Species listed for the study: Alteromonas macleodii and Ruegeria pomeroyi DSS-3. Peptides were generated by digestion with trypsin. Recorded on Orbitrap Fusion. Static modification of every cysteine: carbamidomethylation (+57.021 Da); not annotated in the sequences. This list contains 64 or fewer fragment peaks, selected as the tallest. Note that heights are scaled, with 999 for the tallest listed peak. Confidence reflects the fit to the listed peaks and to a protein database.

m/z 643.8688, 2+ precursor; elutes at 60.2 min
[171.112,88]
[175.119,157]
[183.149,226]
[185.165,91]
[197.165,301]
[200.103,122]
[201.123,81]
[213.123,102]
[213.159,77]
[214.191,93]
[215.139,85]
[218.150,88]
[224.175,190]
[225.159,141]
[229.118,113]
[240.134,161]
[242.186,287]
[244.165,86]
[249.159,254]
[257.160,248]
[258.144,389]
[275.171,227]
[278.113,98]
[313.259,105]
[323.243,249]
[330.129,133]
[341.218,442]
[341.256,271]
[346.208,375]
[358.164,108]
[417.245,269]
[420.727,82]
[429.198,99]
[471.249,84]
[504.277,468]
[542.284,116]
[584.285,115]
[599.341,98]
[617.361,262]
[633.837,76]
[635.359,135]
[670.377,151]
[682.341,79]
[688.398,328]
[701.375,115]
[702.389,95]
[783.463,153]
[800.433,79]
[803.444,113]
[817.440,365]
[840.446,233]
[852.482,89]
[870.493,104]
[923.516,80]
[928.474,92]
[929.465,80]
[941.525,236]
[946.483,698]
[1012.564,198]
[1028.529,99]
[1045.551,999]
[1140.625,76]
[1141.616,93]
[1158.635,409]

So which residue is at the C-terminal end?
Lysine [K].

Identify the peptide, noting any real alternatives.
  KLVEEALSAAQK [99%]

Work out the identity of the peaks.
185.17  internal-LV-CO
200.10  internal-AQ
201.12  internal-LS
213.16  internal-LV
214.19  a2+
224.18  b2-H2O+
225.16  b2-NH3+
229.12  internal-VE
242.19  b2+
257.16  y2-H2O+
258.14  y2-NH3+
275.17  y2+
313.26  a3+
323.24  b3-H2O+
330.13  internal-EEA
341.26  b3+
346.21  y3+
417.25  y4+
429.20  internal-VEEA
504.28  y5+
599.34  b5+
617.36  y6+
635.36  precursor-NH3++
670.38  b6+
688.40  y7+
783.46  b7+
817.44  y8+
852.48  b8-H2O+
870.49  b8+
923.52  b9-H2O+
928.47  y9-H2O+
929.47  y9-NH3+
941.53  b9+
946.48  y9+
1012.56  b10+
1028.53  y10-NH3+
1045.55  y10+
1140.63  b11+
1141.62  y11-NH3+
1158.64  y11+

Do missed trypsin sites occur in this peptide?
1 missed, following K1.

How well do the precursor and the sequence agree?
That is an error of -0.9 ppm, since the calculated m/z is 643.8694.

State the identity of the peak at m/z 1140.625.
The annotation at m/z 1140.625 is b11+, which stands for the first 11 residues (KLVEEALSAAQ), charge 1+.